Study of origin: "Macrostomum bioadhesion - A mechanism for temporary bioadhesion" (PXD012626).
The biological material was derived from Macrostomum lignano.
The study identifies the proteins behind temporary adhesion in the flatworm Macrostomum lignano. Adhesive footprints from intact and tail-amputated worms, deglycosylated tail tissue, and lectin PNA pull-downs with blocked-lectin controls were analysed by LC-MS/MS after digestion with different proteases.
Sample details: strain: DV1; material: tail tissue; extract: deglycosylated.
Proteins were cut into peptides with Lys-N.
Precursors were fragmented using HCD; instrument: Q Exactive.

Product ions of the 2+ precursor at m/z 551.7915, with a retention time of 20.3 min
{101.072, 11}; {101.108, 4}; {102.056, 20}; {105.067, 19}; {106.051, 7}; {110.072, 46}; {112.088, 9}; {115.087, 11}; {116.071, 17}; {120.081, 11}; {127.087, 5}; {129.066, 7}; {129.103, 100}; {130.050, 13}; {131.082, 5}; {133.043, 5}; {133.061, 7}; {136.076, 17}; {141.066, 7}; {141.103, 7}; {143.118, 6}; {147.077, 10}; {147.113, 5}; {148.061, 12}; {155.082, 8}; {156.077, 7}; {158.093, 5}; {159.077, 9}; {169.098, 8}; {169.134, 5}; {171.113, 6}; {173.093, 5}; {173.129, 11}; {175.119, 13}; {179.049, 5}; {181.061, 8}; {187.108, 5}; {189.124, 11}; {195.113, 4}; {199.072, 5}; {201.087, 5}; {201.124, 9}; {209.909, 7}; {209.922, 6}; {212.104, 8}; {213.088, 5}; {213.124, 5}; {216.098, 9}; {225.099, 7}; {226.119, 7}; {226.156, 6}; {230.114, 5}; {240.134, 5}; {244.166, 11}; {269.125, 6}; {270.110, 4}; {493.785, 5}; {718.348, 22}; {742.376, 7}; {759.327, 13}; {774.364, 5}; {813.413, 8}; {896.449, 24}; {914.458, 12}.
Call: KLEEQGGATVA - moderate
Precursor neutral mass: 1101.568 Da
What each peak is:
101.072: immonium Q
101.108: a1
102.056: immonium E
171.113: y2-H2O
189.124: y2
742.376: b7
813.413: b8
896.449: b9-H2O
914.458: b9